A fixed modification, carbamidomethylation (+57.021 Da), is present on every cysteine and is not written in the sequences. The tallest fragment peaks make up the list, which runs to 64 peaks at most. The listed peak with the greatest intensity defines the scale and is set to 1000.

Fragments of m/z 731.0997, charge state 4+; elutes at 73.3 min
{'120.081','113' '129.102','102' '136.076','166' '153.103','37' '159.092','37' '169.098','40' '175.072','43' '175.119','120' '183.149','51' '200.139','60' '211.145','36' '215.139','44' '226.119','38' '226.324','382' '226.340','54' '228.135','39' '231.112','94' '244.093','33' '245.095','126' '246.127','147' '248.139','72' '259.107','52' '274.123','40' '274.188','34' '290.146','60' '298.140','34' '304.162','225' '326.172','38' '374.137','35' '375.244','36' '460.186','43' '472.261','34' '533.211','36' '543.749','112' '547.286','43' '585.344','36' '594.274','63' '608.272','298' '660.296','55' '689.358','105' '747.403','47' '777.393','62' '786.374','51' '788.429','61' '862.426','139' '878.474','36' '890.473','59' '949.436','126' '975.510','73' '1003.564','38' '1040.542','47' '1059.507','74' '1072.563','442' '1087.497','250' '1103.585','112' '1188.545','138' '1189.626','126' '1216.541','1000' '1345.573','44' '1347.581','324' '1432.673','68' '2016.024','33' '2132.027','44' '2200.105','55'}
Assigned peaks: y1 +R 175.119, y2 +E 304.162, y4 +KD 547.286, y6 +TV 747.403, y7 +D 862.426, y8 +L 975.510, y9 +P 1072.563, y18 2016.024, y20 +PS 2200.105, b2-NH3 259.107, b3-NH3 374.137, b4-H2O 460.186, a2 248.139, int. PLD 326.172, F immonium 120.081
Putative IDs: {"QFDSPM(ox)PSPFHGGSFTLPLDTVKDER": 0.90}
Formula: C130H193N33O42S | Monoisotopic mass: 2920.3702 Da | Matched intensity: 23% | Protein: Microtubule-associated protein 2 (Map2, P15146) | Organism: Rattus norvegicus | Residues the ladder does not order: Q1-M6, P7-S8, P9-L17, T21-V22, K23-D24
Another precursor seems to contribute: CLGELICTLNAAK (2+, m/z 731.87): b2 274.123, y7 777.393, y8 890.473, y9 1003.564, y11 1189.626

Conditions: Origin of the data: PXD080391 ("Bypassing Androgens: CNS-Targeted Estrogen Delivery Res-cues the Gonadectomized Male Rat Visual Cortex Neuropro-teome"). Taxonomy: Rattus norvegicus. Sample details: strain: Brown Norway; material: visual cortex. The enzyme used for digestion was trypsin. Spectra from Orbitrap Exploris 480.